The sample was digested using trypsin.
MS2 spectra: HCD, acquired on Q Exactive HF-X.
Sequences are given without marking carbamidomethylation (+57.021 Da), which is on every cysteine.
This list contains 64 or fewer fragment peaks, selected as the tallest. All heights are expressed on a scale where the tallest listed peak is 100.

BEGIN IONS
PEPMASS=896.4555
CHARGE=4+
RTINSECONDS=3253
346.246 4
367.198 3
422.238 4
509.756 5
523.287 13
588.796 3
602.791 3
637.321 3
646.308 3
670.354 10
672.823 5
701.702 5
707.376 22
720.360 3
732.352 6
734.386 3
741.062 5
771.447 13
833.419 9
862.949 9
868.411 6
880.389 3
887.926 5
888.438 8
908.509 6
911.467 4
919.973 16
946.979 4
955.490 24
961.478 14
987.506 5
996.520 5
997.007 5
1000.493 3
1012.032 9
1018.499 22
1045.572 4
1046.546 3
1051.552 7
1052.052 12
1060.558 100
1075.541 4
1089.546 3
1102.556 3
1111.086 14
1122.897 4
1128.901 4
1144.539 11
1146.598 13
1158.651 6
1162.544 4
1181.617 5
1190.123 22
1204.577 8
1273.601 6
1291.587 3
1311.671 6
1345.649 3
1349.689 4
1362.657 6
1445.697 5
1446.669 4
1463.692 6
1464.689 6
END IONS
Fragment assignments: [(346.246, "y3"), (367.198, "b4"), (422.238, "int PPAGV"), (523.287, "b6"), (637.321, "y18^3"), (670.354, "b7"), (707.376, "y20^3"), (734.386, "y13^2"), (741.062, "y21^3"), (771.447, "y7"), (833.419, "b8"), (862.949, "y16^2"), (908.509, "y8"), (911.467, "y17-NH3^2"), (919.973, "y17^2"), (946.979, "y18-NH3^2"), (955.490, "y18^2"), (961.478, "b9"), (1000.493, "b10-H2O"), (1012.032, "y19^2"), (1018.499, "b10"), (1045.572, "y9"), (1051.552, "y20-H2O^2"), (1052.052, "y20-NH3^2"), (1060.558, "y20^2"), (1102.556, "y21-NH3^2"), (1111.086, "y21^2"), (1128.901, "y32^3"), (1146.598, "y22^2"), (1158.651, "y10"), (1181.617, "y23-NH3^2"), (1190.123, "y23^2"), (1204.577, "b11"), (1273.601, "b12-H2O"), (1311.671, "y25^2"), (1362.657, "b13"), (1445.697, "b14-H2O"), (1446.669, "b14-NH3"), (1463.692, "b14"), (1464.689, "b14 M+1")]
Best hit: TPPAGVFYQGWSATPIANGSLGHDIHHPRGDAKK
Confidence in the match: 90%
Other candidates: PTPAGVFYQGWSATPIANGSLGHDIHHPRGDAKK - 5%
The peaks leave doubt about the order of one residue pair.
Modifications: none
Formula: C161H240N48O46
Precursor error: +0.4 ppm
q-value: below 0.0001
Residues the ladder does not order: T1-P2, P3-A4, G5-V6, G19-L21, G22-D24, P28-D31, A32-K34